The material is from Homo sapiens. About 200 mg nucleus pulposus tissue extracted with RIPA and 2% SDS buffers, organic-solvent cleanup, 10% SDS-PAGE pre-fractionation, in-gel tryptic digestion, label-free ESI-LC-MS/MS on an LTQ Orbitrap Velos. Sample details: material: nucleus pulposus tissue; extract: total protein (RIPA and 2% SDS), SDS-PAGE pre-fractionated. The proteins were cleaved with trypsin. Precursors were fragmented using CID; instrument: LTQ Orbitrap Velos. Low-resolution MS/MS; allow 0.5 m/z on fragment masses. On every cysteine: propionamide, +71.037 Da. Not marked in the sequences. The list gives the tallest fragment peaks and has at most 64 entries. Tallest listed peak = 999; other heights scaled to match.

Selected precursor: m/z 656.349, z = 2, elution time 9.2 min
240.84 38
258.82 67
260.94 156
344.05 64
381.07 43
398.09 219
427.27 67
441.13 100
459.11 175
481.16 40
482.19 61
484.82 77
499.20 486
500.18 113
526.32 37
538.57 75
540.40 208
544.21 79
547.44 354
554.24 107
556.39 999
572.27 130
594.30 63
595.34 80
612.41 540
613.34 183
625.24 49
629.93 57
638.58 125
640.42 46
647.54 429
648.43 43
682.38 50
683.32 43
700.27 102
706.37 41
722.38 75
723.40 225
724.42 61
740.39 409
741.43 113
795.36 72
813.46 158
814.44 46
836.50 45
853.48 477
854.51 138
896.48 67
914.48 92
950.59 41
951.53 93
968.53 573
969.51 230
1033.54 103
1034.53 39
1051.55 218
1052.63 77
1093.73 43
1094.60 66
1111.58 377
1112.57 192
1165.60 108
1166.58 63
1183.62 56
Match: SLE[+14.0157]DLQLTHNK, fairly high
PTMs: methylation on E3; Elemental formula: C56H94N16O20; Theoretical neutral mass: 1310.6830 Da; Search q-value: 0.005; Protein match: Lumican (LUM, P51884); Location: 138-148; Protein's organism: Homo sapiens; Residues the ladder does not order: S1-L2
Fragment assignments:
240.84 38 ?
258.82 67 ?
260.94 156 ?
344.05 64 b3
381.07 43 ?
398.09 219 y3
427.27 67 y7^2
441.13 100 b4-H2O
459.11 175 b4
481.16 40 y4-H2O
482.19 61 y4-NH3
484.82 77 y8^2
499.20 486 y4
500.18 113 y4 isotope
526.32 37 ?
538.57 75 ?
540.40 208 ?
544.21 79 ?
547.44 354 y9-H2O^2
554.24 107 b5-H2O
556.39 999 y9^2
572.27 130 b5
594.30 63 y5-H2O
595.34 80 y5-NH3
612.41 540 y5
613.34 183 y5 isotope
625.24 49 ?
629.93 57 ?
638.58 125 ?
640.42 46 ?
647.54 429 precursor-H2O^2
648.43 43 ?
682.38 50 b6-H2O
683.32 43 ?
700.27 102 b6
706.37 41 ?
722.38 75 y6-H2O
723.40 225 y6-NH3
724.42 61 y6-NH3 isotope
740.39 409 y6
741.43 113 y6 isotope
795.36 72 b7-H2O
813.46 158 b7
814.44 46 b7 isotope
836.50 45 y7-NH3
853.48 477 y7
854.51 138 y7 isotope
896.48 67 b8-H2O
914.48 92 b8
950.59 41 y8-H2O
951.53 93 y8-NH3
968.53 573 y8
969.51 230 y8 isotope
1033.54 103 b9-H2O
1034.53 39 ?
1051.55 218 b9
1052.63 77 b9 isotope
1093.73 43 ?
1094.60 66 y9-NH3
1111.58 377 y9
1112.57 192 y9 isotope
1165.60 108 b10
1166.58 63 b10 isotope
1183.62 56 ?